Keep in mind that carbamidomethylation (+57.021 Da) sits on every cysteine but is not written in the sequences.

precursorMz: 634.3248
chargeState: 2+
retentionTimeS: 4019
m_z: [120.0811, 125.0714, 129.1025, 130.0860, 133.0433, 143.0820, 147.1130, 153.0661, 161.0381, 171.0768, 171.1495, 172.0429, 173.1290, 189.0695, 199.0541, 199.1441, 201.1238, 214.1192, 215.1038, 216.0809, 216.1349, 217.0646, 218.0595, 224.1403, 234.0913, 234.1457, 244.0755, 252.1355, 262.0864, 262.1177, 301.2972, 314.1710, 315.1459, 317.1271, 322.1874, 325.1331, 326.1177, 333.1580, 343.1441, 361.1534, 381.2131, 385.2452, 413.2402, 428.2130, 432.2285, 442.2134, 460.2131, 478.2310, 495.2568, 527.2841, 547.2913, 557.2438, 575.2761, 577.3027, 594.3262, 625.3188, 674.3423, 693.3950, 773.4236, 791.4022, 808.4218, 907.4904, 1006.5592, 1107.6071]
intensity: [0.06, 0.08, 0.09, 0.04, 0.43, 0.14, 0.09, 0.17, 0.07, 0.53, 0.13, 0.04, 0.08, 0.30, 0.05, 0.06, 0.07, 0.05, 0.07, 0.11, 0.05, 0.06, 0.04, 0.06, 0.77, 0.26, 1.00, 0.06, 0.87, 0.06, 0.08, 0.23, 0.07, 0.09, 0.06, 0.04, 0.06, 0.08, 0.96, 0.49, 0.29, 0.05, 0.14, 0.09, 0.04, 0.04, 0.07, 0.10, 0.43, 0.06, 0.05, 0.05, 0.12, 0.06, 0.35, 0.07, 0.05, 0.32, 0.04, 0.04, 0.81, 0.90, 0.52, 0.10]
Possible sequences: {"CTVVDVVNFSK": "high"}
Molecular formula: C55H90N14O18S
Precursor mass error: +5.7 ppm
Backbone bonds with an ion: 10 of 10
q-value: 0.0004
Species: Homo sapiens
Measured neutral mass: 1266.635 Da
Order taken from the database: none
Annotated peaks: 120.08 [imm(F)]; 129.10 [y1-H2O]; 130.09 [y1-NH3]; 133.04 [a1]; 147.11 [y1]; 171.15 [int. VV-CO]; 173.13 [int. TV-CO]; 199.14 [int. VV]; 201.12 [int. TV]; 214.12 [int. VN]; 215.10 [int. VD]; 216.13 [y2-H2O]; 234.09 [a2]; 234.15 [y2]; 244.08 [b2-H2O]; 262.09 [b2]; 262.12 [int. NF]; 314.17 [int. VVD]; 333.16 [a3]; 343.14 [b3-H2O]; 361.15 [b3]; 381.21 [y3]; 413.24 [int. VVDV]; 428.21 [int. DVVN]; 442.21 [b4-H2O]; 478.23 [y4-NH3]; 495.26 [y4]; 557.24 [b5-H2O]; 577.30 [y5-NH3]; 594.33 [y5]; 625.32 [parent-H2O 2+]; 693.40 [y6]; 791.40 [y7-NH3]; 808.42 [y7]; 907.49 [y8]; 1006.56 [y9]; 1107.61 [y10]

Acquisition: The biological source of the sample is Homo sapiens. Sample conditions: material: articular cartilage; clinical group: normal (Collins grade 0-1); treatment: no treatment; time: 21 days culture; medium: low-glucose phenol red-free DMEM. The protein sample was treated with trypsin for digestion. Instrument used: Q Exactive HF-X. Fragmentation used: HCD.